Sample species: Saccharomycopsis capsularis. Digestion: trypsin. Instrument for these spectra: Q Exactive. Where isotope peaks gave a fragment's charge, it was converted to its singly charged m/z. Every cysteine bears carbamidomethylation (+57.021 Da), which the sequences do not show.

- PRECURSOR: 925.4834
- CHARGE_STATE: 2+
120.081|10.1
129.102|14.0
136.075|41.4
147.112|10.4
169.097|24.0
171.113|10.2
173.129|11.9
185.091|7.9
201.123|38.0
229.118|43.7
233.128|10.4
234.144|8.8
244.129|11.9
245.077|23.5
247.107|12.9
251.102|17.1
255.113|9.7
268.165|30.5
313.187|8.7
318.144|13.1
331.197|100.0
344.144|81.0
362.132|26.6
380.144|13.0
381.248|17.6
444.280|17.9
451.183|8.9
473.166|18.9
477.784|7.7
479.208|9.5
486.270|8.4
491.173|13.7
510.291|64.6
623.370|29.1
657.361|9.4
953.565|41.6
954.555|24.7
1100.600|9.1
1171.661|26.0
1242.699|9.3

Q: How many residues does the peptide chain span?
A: It contains 17 residues.

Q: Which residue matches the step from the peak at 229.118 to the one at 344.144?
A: The separation is 115.026, consistent with aspartate (D) at residue mass 115.027.

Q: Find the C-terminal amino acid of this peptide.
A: It is lysine (K).

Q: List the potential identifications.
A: VEDYTAAFPAVLEIPSK
P(correct): 99%

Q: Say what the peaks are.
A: y(1) at 147.112, y(2) at 234.144, y(3) at 331.197, y(4) at 444.280, y(9) at 953.565, y(11) at 1171.661, y(12) at 1242.699, b(2) at 229.118, b(3) at 344.144, y(1)-H2O at 129.102, y(3)-H2O at 313.187, a(2) at 201.123, internal-PA at 169.097, internal-AV at 171.113, internal-PS at 185.091, internal-TAA at 244.129, internal-ED at 245.077, internal-PAV at 268.165, internal-DYT-H2O at 362.132, internal-DYT at 380.144, internal-PAVL at 381.248, internal-DYTA at 451.183, internal-PAVLE at 510.291, internal-PAVLEI at 623.370, F immonium at 120.081, Y immonium at 136.075